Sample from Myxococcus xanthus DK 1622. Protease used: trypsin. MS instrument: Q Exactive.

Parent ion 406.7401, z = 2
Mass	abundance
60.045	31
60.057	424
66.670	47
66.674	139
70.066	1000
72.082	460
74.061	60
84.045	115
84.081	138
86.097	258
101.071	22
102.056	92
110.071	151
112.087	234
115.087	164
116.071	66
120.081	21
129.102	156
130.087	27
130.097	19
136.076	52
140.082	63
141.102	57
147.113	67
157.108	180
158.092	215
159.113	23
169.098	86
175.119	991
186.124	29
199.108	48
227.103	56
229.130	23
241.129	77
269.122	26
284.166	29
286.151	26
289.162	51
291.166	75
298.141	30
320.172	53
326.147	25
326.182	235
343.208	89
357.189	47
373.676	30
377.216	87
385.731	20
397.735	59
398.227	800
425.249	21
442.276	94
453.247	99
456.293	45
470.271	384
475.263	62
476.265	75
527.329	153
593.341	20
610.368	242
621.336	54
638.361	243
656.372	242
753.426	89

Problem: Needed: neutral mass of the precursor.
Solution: Result 811.466 Da; calc: (m/z − 1.00728) × 2.

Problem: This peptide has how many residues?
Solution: A total of 7 residues.

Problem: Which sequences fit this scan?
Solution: REALPAR
ID confidence: very high, 99%

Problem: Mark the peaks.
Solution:
mz,ion
175.119,y_1
343.208,y_3
456.293,y_4
527.329,y_5
656.372,y_6
286.151,b_2
357.189,b_3
470.271,b_4
284.166,b_5^2
638.361,b_6
157.108,y_1-H2O
158.092,y_1-NH3
229.130,y_2-NH3
326.182,y_3-NH3
269.122,b_2-NH3
453.247,b_4-NH3
621.336,b_6-NH3
442.276,a_4
610.368,a_6
397.735,precursor-H2O^2
398.227,precursor-NH3^2
141.102,int. PA-CO
169.098,int. PA
70.066,immonium P
84.045,immonium E-H2O
86.097,immonium L/I
102.056,immonium E
112.087,immonium R-NH3

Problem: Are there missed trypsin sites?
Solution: The enzyme failed to cut after R1, giving a count of 1.

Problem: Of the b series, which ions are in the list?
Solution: b2, b3, b4, b5 and b6.